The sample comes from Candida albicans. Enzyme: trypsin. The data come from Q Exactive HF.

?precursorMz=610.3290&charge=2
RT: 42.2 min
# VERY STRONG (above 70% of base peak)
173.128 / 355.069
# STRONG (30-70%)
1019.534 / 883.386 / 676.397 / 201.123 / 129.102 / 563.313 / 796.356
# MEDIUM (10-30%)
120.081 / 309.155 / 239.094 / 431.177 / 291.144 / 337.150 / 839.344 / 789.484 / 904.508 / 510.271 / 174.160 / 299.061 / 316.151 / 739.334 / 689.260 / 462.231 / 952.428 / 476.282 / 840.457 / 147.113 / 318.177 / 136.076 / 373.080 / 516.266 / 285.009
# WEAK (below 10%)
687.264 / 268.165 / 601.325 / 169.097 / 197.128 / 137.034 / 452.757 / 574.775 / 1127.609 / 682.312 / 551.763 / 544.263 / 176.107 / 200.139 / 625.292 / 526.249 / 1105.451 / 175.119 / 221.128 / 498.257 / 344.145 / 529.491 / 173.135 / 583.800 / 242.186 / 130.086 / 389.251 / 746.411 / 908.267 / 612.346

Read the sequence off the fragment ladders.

With m/z 610.3290 and charge 2+, the precursor has a neutral mass of 1218.643 Da.

Reading the y ions from the C-terminus, with water plus a proton (19.018) as the start:
y1 147.113: +128.095 = K
y3 389.251: +242.138 = possibly E + L/I, or K + N
y4 476.282: +87.031 = S
y5 563.313: +87.031 = S
y6 676.397: +113.084 = L/I
y7 789.484: +113.087 = L/I
y8 904.508: +115.024 = D
y9 1019.534: +115.026 = D
Gap from the last y ion to MH+: 200.12 = possibly L/I + S, or T + V

b ladder as read from the N-terminus, with a proton (1.007) as the base:
b2 201.123: +200.116 = possibly L/I + S, or T + V
b3 316.151: +115.028 = D
b4 431.177: +115.026 = D
b5 544.263: +113.086 = L/I

What the steps support is [200.116 Da]DDLLSS[242.138 Da]K; they leave the rest open. I and L are not distinguished.

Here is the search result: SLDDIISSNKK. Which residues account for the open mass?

SL accounts for the 200.116 gap (calc. 200.116).
NK accounts for the 242.138 gap (calc. 242.138).
Whole peptide: calculated 1218.646 Da, measured 1218.643.

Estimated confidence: 99%
Ions assigned: 147.113 [y1 +K], 389.251 [y3 +NK], 476.282 [y4 +S], 563.313 [y5 +S], 676.397 [y6 +I], 789.484 [y7 +I], 904.508 [y8 +D], 452.757 [y8++], 1019.534 [y9 +D], 510.271 [y9++], 201.123 [b2 +SL], 316.151 [b3 +D], 431.177 [b4 +D], 544.263 [b5 +I], 129.102 [y1-H2O], 130.086 [y1-NH3], 526.249 [b5-H2O], 173.128 [a2], 516.266 [a5], 601.325 [p-H2O++], 344.145 [LDD internal]